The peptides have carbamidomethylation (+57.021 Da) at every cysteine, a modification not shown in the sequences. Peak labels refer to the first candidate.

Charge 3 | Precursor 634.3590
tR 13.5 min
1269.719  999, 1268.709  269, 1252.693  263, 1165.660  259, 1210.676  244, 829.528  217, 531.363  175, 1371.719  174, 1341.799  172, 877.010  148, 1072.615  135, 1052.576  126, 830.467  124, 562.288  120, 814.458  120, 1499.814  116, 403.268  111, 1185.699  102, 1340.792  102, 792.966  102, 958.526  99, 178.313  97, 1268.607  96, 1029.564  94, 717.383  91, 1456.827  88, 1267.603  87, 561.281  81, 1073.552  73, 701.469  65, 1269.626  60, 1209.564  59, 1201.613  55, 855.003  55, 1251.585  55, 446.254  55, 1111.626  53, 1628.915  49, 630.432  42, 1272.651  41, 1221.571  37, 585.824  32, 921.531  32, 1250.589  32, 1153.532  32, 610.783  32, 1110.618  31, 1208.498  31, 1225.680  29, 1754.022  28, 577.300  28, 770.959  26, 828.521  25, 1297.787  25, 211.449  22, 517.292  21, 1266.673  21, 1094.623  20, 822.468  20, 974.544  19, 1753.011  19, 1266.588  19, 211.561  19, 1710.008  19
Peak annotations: 577.300 is y5 | 974.544 is y8 | 822.468 is y14 2+ | 446.254 is z4 | 561.281 is z5 | 717.383 is z6 | 830.467 is z7 | 958.526 is z8 | 1073.552 is z9 | 1201.613 is z10 | 1272.651 is z11 | 1371.719 is z12 | 1499.814 is z13 | 814.458 is z14 2+ | 403.268 is c3 | 531.363 is c4 | 630.432 is c5 | 701.469 is c6 | 829.528 is c7 | 1072.615 is c9 | 1185.699 is c10 | 1341.799 is c11 | 1456.827 is c12 | 792.966 is c13 2+ | 1753.011 is c15 | 877.010 is c15 2+ | 1754.022 is y15-H2O | 562.288 is z5+H | 1628.915 is z14+H | 828.521 is c7-H | 1340.792 is c11-H
Candidate: EKKKVAQDQLRDKAPF
Conf.: 0.99
Alternative assignments: none
Modifications: none | Elemental formula: C84H141N25O25 | Calculated mass: 1900.0530 Da | Error: +1.1 ppm | Order taken from the database: E1-K2, A14-P15

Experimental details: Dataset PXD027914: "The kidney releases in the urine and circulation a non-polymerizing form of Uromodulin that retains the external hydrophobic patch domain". Sample: Homo sapiens. Experimental condition: method: Orbitrap Fusion Lumos, chymotrypsin digest, EThcD. Protease: chymotrypsin. Which fragmentation method? EThcD.